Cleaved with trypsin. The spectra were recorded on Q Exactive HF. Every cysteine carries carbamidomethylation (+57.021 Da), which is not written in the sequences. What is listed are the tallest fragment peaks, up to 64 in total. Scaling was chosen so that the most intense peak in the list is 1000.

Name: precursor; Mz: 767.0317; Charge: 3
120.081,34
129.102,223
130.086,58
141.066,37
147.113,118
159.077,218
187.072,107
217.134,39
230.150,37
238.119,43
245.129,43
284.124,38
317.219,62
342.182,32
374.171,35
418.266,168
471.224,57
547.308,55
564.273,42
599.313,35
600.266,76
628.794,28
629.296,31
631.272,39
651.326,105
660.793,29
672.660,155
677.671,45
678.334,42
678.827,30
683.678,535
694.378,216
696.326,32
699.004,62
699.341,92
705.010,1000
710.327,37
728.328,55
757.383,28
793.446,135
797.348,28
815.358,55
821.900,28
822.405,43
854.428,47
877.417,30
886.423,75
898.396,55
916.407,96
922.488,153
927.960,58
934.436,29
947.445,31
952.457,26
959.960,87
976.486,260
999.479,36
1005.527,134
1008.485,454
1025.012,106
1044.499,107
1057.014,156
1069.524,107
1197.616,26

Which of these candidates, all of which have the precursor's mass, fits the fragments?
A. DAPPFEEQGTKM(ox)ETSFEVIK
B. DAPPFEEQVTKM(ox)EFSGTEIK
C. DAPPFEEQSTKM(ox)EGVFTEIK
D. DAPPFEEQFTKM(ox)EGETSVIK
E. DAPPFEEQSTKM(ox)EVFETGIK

Option E: DAPPFEEQSTKM(ox)EVFETGIK.

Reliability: 99%
Fragment annotation: y1 (147.113) | y3 (317.219) | y4 (418.266) | y5 (547.308) | y6 (694.378) | y7 (793.446) | y8 (922.488) | y9 (1069.524) | y10 (1197.616) | y10++ (599.313) | y13++ (757.383) | y14++ (821.900) | y15++ (886.423) | y16++ (959.960) | y17++ (1008.485) | y17+++ (672.660) | y18++ (1057.014) | y18+++ (705.010) | b2 (187.072) | b3 (284.124) | y1-H2O (129.102) | y1-NH3 (130.086) | y9-CH4SO (1005.527) | y15-CH4SO++ (854.428) | y15-H2O++ (877.417) | y16-CH4SO++ (927.960) | y17-CH4SO++ (976.486) | y17-H2O++ (999.479) | y18-CH4SO++ (1025.012) | a2 (159.077) | int. PPF (342.182) | int. PFE (374.171) | int. PPFE (471.224) | int. PPFEE (600.266) | int. PFEEQ (631.272) | int. PPFEEQ (728.328) | imm. F (120.081) | y14++ M+1 (822.405)